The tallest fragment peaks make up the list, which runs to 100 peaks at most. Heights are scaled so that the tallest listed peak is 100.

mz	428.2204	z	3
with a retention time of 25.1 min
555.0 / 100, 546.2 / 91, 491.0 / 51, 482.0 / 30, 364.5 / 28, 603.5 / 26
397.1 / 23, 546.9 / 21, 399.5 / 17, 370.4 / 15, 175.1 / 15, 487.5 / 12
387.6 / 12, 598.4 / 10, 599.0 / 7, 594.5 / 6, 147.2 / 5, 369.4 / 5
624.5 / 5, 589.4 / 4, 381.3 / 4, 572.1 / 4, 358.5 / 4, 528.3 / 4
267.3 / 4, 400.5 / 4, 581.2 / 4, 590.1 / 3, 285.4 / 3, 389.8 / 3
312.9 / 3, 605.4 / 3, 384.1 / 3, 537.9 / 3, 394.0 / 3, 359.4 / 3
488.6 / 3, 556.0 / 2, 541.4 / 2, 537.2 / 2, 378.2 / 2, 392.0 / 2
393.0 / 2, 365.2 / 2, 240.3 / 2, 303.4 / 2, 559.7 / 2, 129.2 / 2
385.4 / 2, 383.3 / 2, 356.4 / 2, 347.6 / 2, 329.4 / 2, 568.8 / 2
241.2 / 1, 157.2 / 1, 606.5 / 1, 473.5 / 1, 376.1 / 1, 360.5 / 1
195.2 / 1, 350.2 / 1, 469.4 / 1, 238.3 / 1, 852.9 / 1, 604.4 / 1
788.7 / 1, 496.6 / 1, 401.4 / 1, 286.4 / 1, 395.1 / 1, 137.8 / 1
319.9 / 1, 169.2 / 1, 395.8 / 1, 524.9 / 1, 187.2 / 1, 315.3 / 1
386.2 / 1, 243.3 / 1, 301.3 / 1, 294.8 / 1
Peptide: SSQENLHALQR, near certain, 99%
Modified residues: none
Molecular formula: C52H87N19O19
Calculated mass: 1281.6426 Da
Error: -2.5 ppm
Explained intensity: 62%
Cleavages seen: 5 of 10
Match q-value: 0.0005
From protein: ATP-dependent helicase brm (brm, P25439)
Position in protein: 133-143
Species: Drosophila melanogaster
Precursor neutral mass: 1281.639 Da
Residues the ladder does not order: Q3-N5, A8-R11
What each peak is: 147.2 a2, 175.1 y1 or b2, 312.9 y5++, 364.5 y9-H2O+++, 369.4 y6++, 370.4 y9+++, 482.0 b9-H2O++ or y8-H2O++, 487.5 y4, 488.6 y4 iso1, 491.0 y8++ or b9++, 528.3 b5-H2O, 546.2 b5, 555.0 y9++ or b10++, 598.4 y10++, 624.5 y5

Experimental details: Derived from Drosophila melanogaster. The sample: strain: S2; material: cells, immunoprecipitated gel band. Cleavage enzyme: trypsin. Instrument = LTQ Orbitrap Elite; fragmentation = CID. Fragment tolerance: 0.5 m/z.